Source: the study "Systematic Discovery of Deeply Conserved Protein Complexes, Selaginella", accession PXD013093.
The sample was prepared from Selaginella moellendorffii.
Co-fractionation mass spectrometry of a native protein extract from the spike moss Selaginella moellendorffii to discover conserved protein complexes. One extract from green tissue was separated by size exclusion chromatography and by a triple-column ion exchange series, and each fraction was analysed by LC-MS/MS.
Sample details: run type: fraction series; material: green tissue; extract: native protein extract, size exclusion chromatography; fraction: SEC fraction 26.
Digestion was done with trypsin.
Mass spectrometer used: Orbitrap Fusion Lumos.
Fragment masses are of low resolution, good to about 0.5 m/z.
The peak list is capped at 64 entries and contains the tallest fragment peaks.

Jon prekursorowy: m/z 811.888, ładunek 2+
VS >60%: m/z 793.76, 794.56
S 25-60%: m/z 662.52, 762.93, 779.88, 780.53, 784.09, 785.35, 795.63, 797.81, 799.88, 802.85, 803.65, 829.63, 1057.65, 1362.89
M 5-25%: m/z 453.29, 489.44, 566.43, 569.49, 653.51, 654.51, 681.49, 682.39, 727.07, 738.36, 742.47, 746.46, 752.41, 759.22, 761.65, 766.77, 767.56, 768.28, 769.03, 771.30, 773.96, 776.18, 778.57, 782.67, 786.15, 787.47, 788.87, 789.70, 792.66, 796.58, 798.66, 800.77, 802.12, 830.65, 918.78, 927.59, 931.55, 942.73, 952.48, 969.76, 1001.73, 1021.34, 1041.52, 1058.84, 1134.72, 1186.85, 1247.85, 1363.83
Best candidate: GIEHEDLPQDLDNK [99%]
Mods: none; Elemental formula: C68H107N19O27; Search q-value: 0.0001; Neutral mass: 1621.761 Da; Residues the ladder does not order: G1-I2, P8-D10, N13-K14
Peaks accounted for: 489.44 [y4], 566.43 [b5], 653.51 [a6], 662.52 [y11(2+)], 681.49 [b6], 727.07 [y12(2+)], 794.56 [b7], 795.63 [b7+i], 802.85 [prec-H2O(2+)], 829.63 [y7], 830.65 [y7+i], 942.73 [y8], 1001.73 [b9-H2O], 1057.65 [y9], 1058.84 [y9+i], 1134.72 [b10], 1186.85 [y10], 1247.85 [b11], 1362.89 [b12], 1363.83 [b12+i]